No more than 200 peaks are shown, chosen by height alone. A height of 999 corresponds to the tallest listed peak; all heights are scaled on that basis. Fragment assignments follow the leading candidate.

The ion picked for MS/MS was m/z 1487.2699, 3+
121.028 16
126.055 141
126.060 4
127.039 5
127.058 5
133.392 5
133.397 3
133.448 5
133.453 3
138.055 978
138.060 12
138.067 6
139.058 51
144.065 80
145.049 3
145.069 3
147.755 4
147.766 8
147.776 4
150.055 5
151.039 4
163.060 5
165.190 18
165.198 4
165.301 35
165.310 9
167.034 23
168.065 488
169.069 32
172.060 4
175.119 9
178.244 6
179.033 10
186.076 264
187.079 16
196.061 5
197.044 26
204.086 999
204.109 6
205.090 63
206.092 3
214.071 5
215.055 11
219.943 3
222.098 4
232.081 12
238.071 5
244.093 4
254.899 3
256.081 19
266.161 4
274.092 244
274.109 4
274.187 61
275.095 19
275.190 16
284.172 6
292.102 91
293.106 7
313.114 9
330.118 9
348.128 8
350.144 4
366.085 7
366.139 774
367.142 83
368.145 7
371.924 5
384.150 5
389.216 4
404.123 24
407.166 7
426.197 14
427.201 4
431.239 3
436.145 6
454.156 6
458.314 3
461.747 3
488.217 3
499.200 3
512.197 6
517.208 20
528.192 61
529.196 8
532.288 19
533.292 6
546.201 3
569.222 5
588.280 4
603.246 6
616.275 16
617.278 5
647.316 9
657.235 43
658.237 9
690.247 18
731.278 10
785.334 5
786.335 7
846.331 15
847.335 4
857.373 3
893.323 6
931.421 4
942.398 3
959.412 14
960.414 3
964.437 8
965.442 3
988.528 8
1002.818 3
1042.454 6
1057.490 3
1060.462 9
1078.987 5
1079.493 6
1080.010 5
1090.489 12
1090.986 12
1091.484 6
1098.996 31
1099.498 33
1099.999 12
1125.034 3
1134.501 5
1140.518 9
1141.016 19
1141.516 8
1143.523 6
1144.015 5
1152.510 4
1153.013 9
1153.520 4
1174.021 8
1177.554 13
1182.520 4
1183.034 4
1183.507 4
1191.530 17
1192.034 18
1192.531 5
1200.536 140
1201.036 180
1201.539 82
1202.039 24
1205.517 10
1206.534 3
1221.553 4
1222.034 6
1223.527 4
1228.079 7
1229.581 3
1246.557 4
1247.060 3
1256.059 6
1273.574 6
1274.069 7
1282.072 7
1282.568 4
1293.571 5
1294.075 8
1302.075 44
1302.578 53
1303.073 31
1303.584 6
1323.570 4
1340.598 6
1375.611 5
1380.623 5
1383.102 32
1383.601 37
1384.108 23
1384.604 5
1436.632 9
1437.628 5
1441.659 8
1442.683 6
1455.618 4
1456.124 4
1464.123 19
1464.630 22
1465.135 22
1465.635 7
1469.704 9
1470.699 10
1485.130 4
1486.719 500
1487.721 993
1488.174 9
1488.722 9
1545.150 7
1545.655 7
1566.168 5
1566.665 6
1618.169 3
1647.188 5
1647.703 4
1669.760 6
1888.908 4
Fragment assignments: 532.288 -> y(4), 404.123 -> b(3), 517.208 -> b(4), 616.275 -> b(5), 846.331 -> b(7), 959.412 -> b(8), 266.161 -> y(2)-H2O, 588.280 -> a(5), 931.421 -> a(8), 138.055 -> ox HexNAc fragment, 144.065 -> ox HexNAc fragment, 168.065 -> ox HexNAc-2H2O, 186.076 -> ox HexNAc-H2O, 204.086 -> ox HexNAc, 274.092 -> ox NeuAc-H2O, 292.102 -> ox NeuAc, 366.139 -> ox HexHexNAc, 528.192 -> ox Hex2HexNAc, 657.235 -> ox HexHexNAcNeuAc, 1098.996 -> Y0++, 1200.536 -> Y1++, 1302.075 -> Y2++, 1383.102 -> Y3++, 1464.123 -> Y4++, 488.217 -> int. C(+57.02)IVD, 139.058 -> ox HexNAc fragment isotope, 145.069 -> ox HexNAc fragment isotope, 169.069 -> ox HexNAc-2H2O isotope, 187.079 -> ox HexNAc-H2O isotope, 205.090 -> ox HexNAc isotope, 206.092 -> ox HexNAc 2nd isotope, 275.095 -> ox NeuAc-H2O isotope, 293.106 -> ox NeuAc isotope, 367.142 -> ox HexHexNAc isotope, 368.145 -> ox HexHexNAc 2nd isotope, 529.196 -> ox Hex2HexNAc isotope, 533.292 -> y(4) isotope, 617.278 -> b(5) isotope, 658.237 -> ox HexHexNAcNeuAc isotope, 847.335 -> b(7) isotope, 960.414 -> b(8) isotope, 1099.498 -> Y0++ isotope, 1099.999 -> Y0++ 2nd isotope, 1201.036 -> Y1++ isotope, 1201.539 -> Y1++ 2nd isotope, 1202.039 -> Y1++ 3rd isotope, 1302.578 -> Y2++ isotope, 1303.073 -> Y2++ 2nd isotope, 1303.584 -> Y2++ 3rd isotope, 1383.601 -> Y3++ isotope, 1384.108 -> Y3++ 2nd isotope, 1384.604 -> Y3++ 3rd isotope, 1464.630 -> Y4++ isotope, 1465.135 -> Y4++ 2nd isotope, 1465.635 -> Y4++ 3rd isotope
Interpretation: DQC(+57.02)IVDDITYNVNDTFHK, glycosylated (about 2263 Da of glycan, composition uncertain) - 90%

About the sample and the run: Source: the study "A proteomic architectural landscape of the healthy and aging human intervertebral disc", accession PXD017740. The biological material was derived from Homo sapiens. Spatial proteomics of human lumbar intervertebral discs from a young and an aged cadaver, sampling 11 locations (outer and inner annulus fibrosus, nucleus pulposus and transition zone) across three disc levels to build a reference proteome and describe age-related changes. Sample conditions: material: intervertebral disc; extract: 4M guanidine hydrochloride extract, tryptic peptides; fraction: high pH reversed-phase fraction 2. The proteins underwent trypsin digestion. Mass spectrometer Orbitrap Fusion Lumos, fragmentation HCD.